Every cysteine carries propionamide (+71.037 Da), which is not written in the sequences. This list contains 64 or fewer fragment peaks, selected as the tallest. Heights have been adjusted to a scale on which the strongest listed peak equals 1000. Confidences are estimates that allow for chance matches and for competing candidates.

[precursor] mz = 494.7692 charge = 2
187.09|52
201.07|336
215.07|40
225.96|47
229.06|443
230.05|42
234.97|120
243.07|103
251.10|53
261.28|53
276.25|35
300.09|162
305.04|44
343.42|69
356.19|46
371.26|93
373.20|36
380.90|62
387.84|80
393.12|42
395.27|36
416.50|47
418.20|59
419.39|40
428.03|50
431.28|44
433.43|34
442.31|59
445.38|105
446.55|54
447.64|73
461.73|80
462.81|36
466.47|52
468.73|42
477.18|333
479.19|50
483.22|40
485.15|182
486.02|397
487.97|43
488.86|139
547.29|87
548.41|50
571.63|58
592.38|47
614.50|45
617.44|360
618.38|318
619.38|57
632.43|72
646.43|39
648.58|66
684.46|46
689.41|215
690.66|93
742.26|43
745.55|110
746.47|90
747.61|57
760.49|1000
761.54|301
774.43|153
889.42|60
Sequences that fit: {"VEAAAELSAK": "99%"}
Modifications: none
Formula: C42H73N11O16
Precursor error: +0.2 ppm
Explained intensity: 51%
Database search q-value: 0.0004
Peptide ends: one end was not made by the enzyme
Peaks accounted for:
- y4, 418.20
- y5, 547.29
- y6, 618.38
- y7, 689.41
- y8, 760.49
- y9, 889.42
- y9²⁺, 445.38
- b2, 229.06
- b3, 300.09
- b4, 371.26
- b5, 442.31
- b7, 684.46
- a2, 201.07
- p-H2O²⁺, 486.02
- y6 M+1, 619.38
- y8 M+1, 761.54

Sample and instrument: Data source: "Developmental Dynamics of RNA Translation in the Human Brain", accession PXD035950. Taxonomy: Homo sapiens. Proteins were proteolysed with trypsin. Peptides were fragmented with CID and the spectra were recorded on LTQ Orbitrap Velos. Fragments were measured at unit resolution, so match them within 0.5 m/z.